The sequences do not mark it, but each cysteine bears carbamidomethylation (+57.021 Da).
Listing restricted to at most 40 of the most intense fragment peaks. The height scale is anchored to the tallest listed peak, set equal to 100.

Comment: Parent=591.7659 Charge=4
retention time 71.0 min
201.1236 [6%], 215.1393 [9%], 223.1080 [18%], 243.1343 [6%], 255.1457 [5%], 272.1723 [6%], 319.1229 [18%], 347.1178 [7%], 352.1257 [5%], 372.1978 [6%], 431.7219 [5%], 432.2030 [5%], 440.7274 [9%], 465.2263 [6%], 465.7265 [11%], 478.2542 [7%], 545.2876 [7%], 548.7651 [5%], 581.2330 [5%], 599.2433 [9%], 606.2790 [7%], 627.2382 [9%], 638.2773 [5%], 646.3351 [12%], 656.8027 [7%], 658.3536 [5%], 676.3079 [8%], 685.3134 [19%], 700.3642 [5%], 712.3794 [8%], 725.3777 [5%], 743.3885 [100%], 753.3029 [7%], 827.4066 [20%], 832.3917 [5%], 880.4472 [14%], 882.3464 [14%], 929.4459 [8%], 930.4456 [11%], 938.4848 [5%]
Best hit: CWKYDELGTDSEHPTLCPR (confidence 99%)
Modifications: only the fixed ones; Formula: C101H150N28O34S2; Calculated mass: 2363.0311 Da; Bonds covered: 14 of 18; Organism: Fusobacterium nucleatum; Observed mass: 2363.034 Da
Assignments:
* 272.1723 = y(2)+
* 432.2030 = y(3)+
* 545.2876 = y(4)+
* 646.3351 = y(5)+
* 743.3885 = y(6)+
* 372.1978 = y(6)++
* 880.4472 = y(7)+
* 440.7274 = y(7)++
* 548.7651 = y(9)++
* 606.2790 = y(10)++
* 656.8027 = y(11)++
* 685.3134 = y(12)++
* 347.1178 = b(2)+
* 638.2773 = b(4)+
* 753.3029 = b(5)+
* 882.3464 = b(6)+
* 255.1457 = y(2)-NH3+
* 725.3777 = y(6)-H2O+
* 431.7219 = y(7)-H2O++
* 676.3079 = y(12)-H2O++
* 319.1229 = a(2)+
* 215.1393 = internal TL
* 243.1343 = internal EL

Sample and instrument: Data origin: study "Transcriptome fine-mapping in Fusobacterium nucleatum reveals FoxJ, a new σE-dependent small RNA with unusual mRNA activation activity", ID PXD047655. The sample comes from Fusobacterium nucleatum subsp. nucleatum ATCC 23726. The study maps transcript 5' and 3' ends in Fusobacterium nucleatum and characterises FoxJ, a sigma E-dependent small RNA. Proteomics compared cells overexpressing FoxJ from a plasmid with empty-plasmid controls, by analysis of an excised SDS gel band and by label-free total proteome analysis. Sample details: strain: ATCC 23726; material: cells; genome: NZ_CP028109.1. Proteins were subjected to digestion with trypsin. Precursors were fragmented using HCD; instrument: Orbitrap Fusion.